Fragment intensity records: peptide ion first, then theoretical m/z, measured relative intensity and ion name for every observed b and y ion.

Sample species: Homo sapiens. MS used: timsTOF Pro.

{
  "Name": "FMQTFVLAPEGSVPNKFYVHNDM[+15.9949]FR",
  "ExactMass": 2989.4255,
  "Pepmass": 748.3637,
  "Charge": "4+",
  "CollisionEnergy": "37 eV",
  "mz_values": [418.179,508.222,655.291,698.293,754.359,792.375,835.352,885.425,913.936,938.480,978.457,1026.983,1062.502,1119.044,1168.578,1244.552,1372.647,1583.742],
  "intensity_values": [56,72,32,28,32,100,24,47,34,40,22,68,32,61,46,53,6,33],
  "annotation": ["y6++","b4+","b5+","y5+","b6+","y12++","y6+","y14++","y15++","b8+","y16++","y17++","y18++","y19++","y20++","y9+","y10+","y12+"]
}

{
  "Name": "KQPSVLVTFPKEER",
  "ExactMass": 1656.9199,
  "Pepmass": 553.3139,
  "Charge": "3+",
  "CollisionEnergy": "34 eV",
  "mz_values": [304.162,433.204,453.738,540.314,559.814,561.299,652.864,653.398,658.352,701.390,805.420,906.468,1005.536,1118.620,1217.689],
  "intensity_values": [40,23,40,24,52,42,95,48,100,40,23,33,13,21,20],
  "annotation": ["y2+","y3+","y7++","b5+","y9++","y4+","y11++","b6+","y5+","y12++","y6+","y7+","y8+","y9+","y10+"]
}

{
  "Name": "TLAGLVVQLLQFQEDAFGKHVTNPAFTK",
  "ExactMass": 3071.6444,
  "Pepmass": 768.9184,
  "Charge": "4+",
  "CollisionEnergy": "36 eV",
  "mz_values": [456.282,555.350,563.319,600.330,654.419,677.362,778.409,782.477,877.478,895.447,895.561,968.981,1014.537,1033.010,1089.553,1146.095,1199.653,1210.124,1259.658],
  "intensity_values": [66,59,67,76,22,47,65,49,29,83,51,56,45,45,56,100,9,87,42],
  "annotation": ["b5+","b6+","y5+","y11++","b7+","y6+","y7+","b8+","y8+","y16++","b9+","y17++","y9+","y18++","y19++","y20++","y11+","y21++","y22++"]
}

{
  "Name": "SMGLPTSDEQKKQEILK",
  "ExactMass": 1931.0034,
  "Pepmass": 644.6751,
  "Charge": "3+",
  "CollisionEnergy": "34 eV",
  "mz_values": [219.080,276.101,373.281,630.382,673.370,723.894,758.477,772.420,857.473,886.572,1014.631,1143.673,1345.732],
  "intensity_values": [93,65,46,37,66,92,45,100,41,61,16,60,19],
  "annotation": ["b2+","b3+","y3+","y5+","y11++","y12++","y6+","y13++","y15++","y7+","y8+","y9+","y11+"]
}

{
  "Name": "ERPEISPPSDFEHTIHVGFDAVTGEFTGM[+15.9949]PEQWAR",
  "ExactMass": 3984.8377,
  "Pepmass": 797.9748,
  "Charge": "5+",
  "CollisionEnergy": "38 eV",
  "mz_values": [286.151,393.698,467.216,546.251,560.294,628.301,689.337,712.362,786.389,811.876,868.418,933.425,990.446],
  "intensity_values": [88,35,57,92,48,45,8,43,97,85,100,36,47],
  "annotation": ["b2+","y6++","y7++","y9++","y4+","b11++","y5+","b6+","y6+","b14++","b15++","y7+","y8+"]
}

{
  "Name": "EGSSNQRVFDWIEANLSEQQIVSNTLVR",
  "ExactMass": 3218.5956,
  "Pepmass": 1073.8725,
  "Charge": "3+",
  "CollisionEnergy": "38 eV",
  "mz_values": [689.394,710.336,788.462,836.455,858.406,900.976,901.547,923.940,967.456,1029.605,1050.558,1157.664,1160.035,1266.112,1309.628,1545.784],
  "intensity_values": [52,55,100,19,59,72,67,17,91,63,81,91,46,78,43,8],
  "annotation": ["y6+","b12++","y7+","y15++","b8+","y16++","y8+","b16++","b17++","y9+","y18++","y10+","b20++","b22++","b23++","y27++"]
}

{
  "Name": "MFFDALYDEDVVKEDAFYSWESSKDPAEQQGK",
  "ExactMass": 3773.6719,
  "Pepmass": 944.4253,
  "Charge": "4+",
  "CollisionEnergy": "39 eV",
  "mz_values": [541.212,587.789,589.294,612.249,725.333,757.384,872.411,943.931,944.919,1018.453,1165.532,1264.601],
  "intensity_values": [100,91,61,68,65,76,67,39,43,49,99,74],
  "annotation": ["b4+","y11++","y5+","b5+","b6+","y7+","y8+","y16++","b16++","b17++","y20++","y22++"]
}

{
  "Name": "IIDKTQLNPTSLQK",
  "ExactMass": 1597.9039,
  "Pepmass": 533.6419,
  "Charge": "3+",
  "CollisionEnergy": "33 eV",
  "mz_values": [388.255,475.287,576.335,673.388,686.875,699.404,900.515,1028.573,1129.621],
  "intensity_values": [56,44,100,94,83,64,54,42,48],
  "annotation": ["y3+","y4+","y5+","y6+","y12++","b6+","y8+","y9+","y10+"]
}

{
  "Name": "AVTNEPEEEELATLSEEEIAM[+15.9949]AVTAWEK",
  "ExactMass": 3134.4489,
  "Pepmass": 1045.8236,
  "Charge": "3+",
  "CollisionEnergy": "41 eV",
  "mz_values": [272.160,386.203,462.235,511.752,515.246,533.272,568.294,634.320,733.388,741.341,804.425,861.916,870.384,947.959,951.460,999.427,1022.498,1135.582,1241.553,1483.179,1526.722],
  "intensity_values": [52,62,63,100,59,23,90,96,70,34,84,74,47,70,58,37,67,29,52,83,28],
  "annotation": ["b3+","b4+","y3+","y9++","b5+","y4+","y10++","y5+","y6+","b7+","y7+","y15++","b8+","y17++","y8+","b9+","y9+","y10+","b11+","y26++","b14+"]
}

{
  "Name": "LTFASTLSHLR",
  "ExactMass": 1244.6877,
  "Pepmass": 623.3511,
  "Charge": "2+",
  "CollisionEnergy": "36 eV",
  "mz_values": [362.207,425.262,512.294,625.378,726.426,813.458,884.495,1031.563,1132.611],
  "intensity_values": [29,35,29,22,34,24,100,27,19],
  "annotation": ["b3+","y3+","y4+","y5+","y6+","y7+","y8+","y9+","y10+"]
}

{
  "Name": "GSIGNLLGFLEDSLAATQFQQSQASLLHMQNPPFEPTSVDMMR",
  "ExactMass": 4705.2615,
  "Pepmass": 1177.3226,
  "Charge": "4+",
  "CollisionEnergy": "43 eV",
  "mz_values": [468.717,703.826,859.467,958.926,972.551,1115.526,1215.074,1216.621],
  "intensity_values": [64,59,35,74,29,40,100,51],
  "annotation": ["y8++","y12++","b9+","y16++","b10+","y19++","y21++","b12+"]
}

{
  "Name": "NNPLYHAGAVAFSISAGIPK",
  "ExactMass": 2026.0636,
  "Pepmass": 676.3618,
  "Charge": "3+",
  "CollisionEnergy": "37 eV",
  "mz_values": [244.166,414.271,469.728,485.308,572.340,602.293,685.424,739.352,772.456,810.389,899.996,919.525,938.448,990.562,1037.516,1108.553,1217.689],
  "intensity_values": [79,75,95,36,98,39,57,47,100,65,60,20,51,53,69,43,49],
  "annotation": ["y2+","y4+","b9++","y5+","y6+","b5+","y7+","b6+","y8+","b7+","y18++","y9+","b9+","y10+","b10+","b11+","y13+"]
}

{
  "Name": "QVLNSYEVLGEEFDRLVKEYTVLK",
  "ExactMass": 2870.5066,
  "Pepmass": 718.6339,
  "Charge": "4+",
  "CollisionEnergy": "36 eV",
  "mz_values": [490.295,542.293,623.376,820.456,834.399,884.978,913.488,933.468,970.030,1019.565,1084.086],
  "intensity_values": [87,48,100,7,45,59,57,35,49,25,77],
  "annotation": ["y8++","b5+","y5+","y13++","b7+","y14++","y15++","b8+","y16++","y17++","y18++"]
}